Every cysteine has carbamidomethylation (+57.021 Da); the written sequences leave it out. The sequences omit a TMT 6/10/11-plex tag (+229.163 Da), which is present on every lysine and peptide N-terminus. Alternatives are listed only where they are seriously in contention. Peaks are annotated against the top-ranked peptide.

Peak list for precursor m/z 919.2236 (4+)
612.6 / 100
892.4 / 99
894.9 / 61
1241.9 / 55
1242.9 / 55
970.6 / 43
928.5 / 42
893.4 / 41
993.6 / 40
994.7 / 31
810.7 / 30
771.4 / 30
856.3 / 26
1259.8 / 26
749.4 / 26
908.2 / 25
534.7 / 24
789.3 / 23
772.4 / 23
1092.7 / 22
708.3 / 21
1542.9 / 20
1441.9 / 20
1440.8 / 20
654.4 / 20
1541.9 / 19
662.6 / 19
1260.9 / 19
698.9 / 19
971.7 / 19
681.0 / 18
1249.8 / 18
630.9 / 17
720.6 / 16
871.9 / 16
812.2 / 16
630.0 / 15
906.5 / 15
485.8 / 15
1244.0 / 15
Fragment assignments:
- 708.3: y7
- 892.4: y9
- 993.6: y10
- 1092.7: y11
- 654.4: b4
- 856.3: b6
- 970.6: b8
- 485.8: b8(2+)
- 1241.9: b11
- 810.7: b15(2+)
- 893.4: y9 13C
- 971.7: b8 13C
- 994.7: y10 13C
Hits:
1. TPIITTGGPSSPPALDPSFTAAGSEVTPSPSFTTGV	0.60
2. another sequence or form	0.40
Observed mass: 3672.865 Da

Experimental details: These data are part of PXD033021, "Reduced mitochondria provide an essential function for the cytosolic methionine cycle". The sample originates from Paratrimastix pyriformis. Recorded for this sample: material: cells; tmt channels: differential centrifugation subcellular fractions (LOPIT). Digestion enzyme: trypsin. How were the spectra acquired? On Orbitrap Fusion, using CID. Low-resolution MS/MS; allow 0.5 m/z on fragment masses.